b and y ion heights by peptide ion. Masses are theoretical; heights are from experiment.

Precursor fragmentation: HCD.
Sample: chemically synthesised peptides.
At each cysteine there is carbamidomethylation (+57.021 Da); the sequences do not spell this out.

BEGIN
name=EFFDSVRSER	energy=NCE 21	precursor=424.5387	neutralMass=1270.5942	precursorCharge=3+
# mass,intensity,annotation
274.151,3,y4++
323.685,5,y5++
367.201,28,y6++
391.194,1,y3
424.715,100,y7++
498.249,93,y8++
571.783,4,y9++
END

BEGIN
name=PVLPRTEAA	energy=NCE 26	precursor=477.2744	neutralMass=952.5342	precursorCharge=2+
# mass,intensity,annotation
197.128,69,b2
310.213,22,b3
379.214,3,y7++
397.232,5,b7++
432.751,7,b8++
547.283,2,y5
644.336,97,y6
757.420,100,y7
793.457,5,b7
856.489,28,y8
864.494,3,b8
END

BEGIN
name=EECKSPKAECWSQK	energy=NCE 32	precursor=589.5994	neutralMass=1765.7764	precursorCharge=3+
# mass,intensity,annotation
147.113,59,y1
259.092,22,b2
275.171,17,y2
354.660,5,y5++
362.203,41,y3
419.123,9,b3
454.700,6,y7++
465.721,7,b8++
518.748,22,y8++
547.218,5,b4
548.283,33,y4
567.274,57,y9++
610.258,4,b10++
610.790,100,y10++
634.250,17,b5
674.838,42,y11++
703.297,3,b11++
708.313,63,y5
746.813,18,b12++
754.853,96,y12++
810.843,14,b13++
819.374,24,y13++
837.356,57,y6
859.398,15,b7
908.393,87,y7
1036.488,8,y8
1059.478,4,b9
1133.541,20,y9
1220.573,13,y10
END

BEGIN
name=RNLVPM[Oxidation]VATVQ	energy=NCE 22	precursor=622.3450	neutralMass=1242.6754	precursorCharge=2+
# mass,intensity,annotation
147.076,49,y1
246.145,28,y2
347.193,9,y3
364.200,3,b6++
384.235,2,b3
413.734,10,b7++
418.230,7,y4
449.252,20,b8++
483.304,100,b4
499.776,38,b9++
517.298,2,y5
549.310,14,b10++
727.392,8,b6
761.386,62,y7
826.460,16,b7
860.455,1,y8
897.497,32,b8
998.545,41,b9
1097.614,57,b10
END

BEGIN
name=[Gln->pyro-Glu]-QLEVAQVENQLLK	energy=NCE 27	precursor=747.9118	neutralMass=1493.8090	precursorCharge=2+
# mass,intensity,annotation
147.113,20,y1
225.123,16,b2
260.197,17,y2
354.166,81,b3
373.281,9,y3
453.234,100,b4
486.280,6,y8++
501.340,6,y4
521.798,7,y9++
524.271,62,b5
571.332,6,y10++
615.382,21,y5
635.854,2,y11++
652.330,14,b6
744.425,73,y6
751.398,20,b7
843.493,80,y7
880.441,2,b8
971.552,66,y8
1042.589,84,y9
1122.543,7,b10
1141.658,5,y10
1235.627,8,b11
END

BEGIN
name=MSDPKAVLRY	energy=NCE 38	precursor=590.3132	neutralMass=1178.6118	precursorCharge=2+
# mass,intensity,annotation
182.081,3,y1
219.080,6,b2
334.107,7,b3
338.182,4,y2
375.237,12,y6++
423.763,54,y7++
451.266,10,y3
499.776,1,b9++
524.793,4,y9++
550.335,21,y4
621.372,100,y5
630.292,2,b6
749.467,41,y6
846.520,65,y7
961.547,5,y8
1048.579,7,y9
END

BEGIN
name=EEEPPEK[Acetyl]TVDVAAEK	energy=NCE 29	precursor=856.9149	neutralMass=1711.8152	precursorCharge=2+
# mass,intensity,annotation
147.113,2,y1
259.092,3,b2
276.155,2,y2
347.193,3,y3
388.135,1,b3
418.230,3,y4
517.298,3,y5
614.825,9,y11++
632.325,3,y6
663.351,100,y12++
731.393,2,y7
832.441,6,y8
1002.547,3,y9
1131.589,2,y10
1228.642,8,y11
1325.695,8,y12
END

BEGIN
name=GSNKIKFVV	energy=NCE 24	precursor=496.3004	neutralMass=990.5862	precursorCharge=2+
# mass,intensity,annotation
118.086,12,y1
145.061,8,b2
217.155,19,y2
259.104,2,b3
364.223,8,y3
387.199,8,b4
388.227,9,b7++
424.274,36,y7++
437.761,100,b8++
467.790,5,y8++
492.318,10,y4
500.283,19,b5
605.402,16,y5
628.378,14,b6
733.497,7,y6
775.446,19,b7
847.540,4,y7
874.515,12,b8
END

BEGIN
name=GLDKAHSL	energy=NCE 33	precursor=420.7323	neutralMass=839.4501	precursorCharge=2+
# mass,intensity,annotation
110.071,28,imm H
132.102,34,y1
171.113,47,b2
219.134,53,y2
278.166,6,y5++
286.140,5,b3
311.669,40,b6++
335.680,21,y6++
355.185,28,b7++
356.193,48,y3
392.222,13,y7++
427.230,25,y4
485.272,16,b5
555.325,32,y5
622.331,26,b6
670.352,100,y6
709.363,5,b7
END

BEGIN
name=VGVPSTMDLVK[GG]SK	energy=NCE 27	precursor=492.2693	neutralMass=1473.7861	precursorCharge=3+
# mass,intensity,annotation
147.113,3,y1
157.097,14,b2
234.145,12,y2
256.166,11,b3
288.179,3,y4++
344.721,2,y5++
353.218,2,b4
402.235,1,y6++
440.250,2,b5
467.755,2,y7++
476.283,53,y3
541.298,9,b6
575.351,46,y4
610.321,100,y10++
659.855,5,y11++
672.339,2,b7
688.435,18,y5
787.365,16,b8
803.462,35,y6
900.450,5,b9
934.503,8,y7
1035.550,10,y8
1122.582,8,y9
1219.635,2,y10
END

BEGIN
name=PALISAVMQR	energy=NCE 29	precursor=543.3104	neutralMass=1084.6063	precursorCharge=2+
# mass,intensity,annotation
169.097,61,b2
175.119,4,y1
282.181,67,b3
303.178,3,y2
395.265,10,b4
434.218,6,y3
482.297,4,b5
533.286,12,y4
604.324,20,y5
691.356,100,y6
804.440,54,y7
917.524,45,y8
988.561,23,y9
END